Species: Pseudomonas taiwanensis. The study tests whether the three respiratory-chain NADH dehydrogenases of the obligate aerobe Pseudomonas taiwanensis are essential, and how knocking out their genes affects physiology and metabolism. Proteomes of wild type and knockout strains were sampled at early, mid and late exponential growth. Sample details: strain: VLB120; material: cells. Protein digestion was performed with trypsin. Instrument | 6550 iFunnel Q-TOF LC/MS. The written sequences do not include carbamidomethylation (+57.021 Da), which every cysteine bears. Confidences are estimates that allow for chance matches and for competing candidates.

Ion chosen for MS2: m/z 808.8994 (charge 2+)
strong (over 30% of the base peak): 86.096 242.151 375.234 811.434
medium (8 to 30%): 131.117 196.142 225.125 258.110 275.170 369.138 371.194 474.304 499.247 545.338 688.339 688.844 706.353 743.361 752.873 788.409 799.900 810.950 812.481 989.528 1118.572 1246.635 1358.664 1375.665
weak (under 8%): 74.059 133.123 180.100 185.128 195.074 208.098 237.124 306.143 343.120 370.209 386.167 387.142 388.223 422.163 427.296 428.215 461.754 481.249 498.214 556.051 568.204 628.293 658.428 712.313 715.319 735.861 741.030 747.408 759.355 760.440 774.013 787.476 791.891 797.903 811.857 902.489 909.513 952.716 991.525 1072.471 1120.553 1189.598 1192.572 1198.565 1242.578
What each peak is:
immonium L/I: 86.096
int LA: 185.128
b2-NH3: 225.125
b2: 242.151
int QE: 258.110
b3: 371.194
y3: 375.234
int QEGA: 386.167
b4: 428.215
y4: 474.304
b5-H2O: 481.249
b5: 499.247
y5: 545.338
b6: 628.293
y6: 658.428
y13(2+): 688.339
y13(2+) 13C: 688.844
b7: 715.319
y14-H2O(2+): 743.361
y7: 787.476
prec-H2O(2+): 799.900
y8: 902.489
y9: 989.528
b10: 1072.471
y10: 1118.572
y11: 1189.598
b12: 1242.578
y12: 1246.635
y13-NH3: 1358.664
y13: 1375.665
Best hit: LQEGAESDELAVSLR
Match probability: 99%
Chemical formula: C67H113N19O27 | Error: -13.0 ppm | Explained intensity: 61% | From protein: Type VI secretion system contractile sheath small subunit (tssB, A0ABR6V4B1) | Observed mass: 1615.784 Da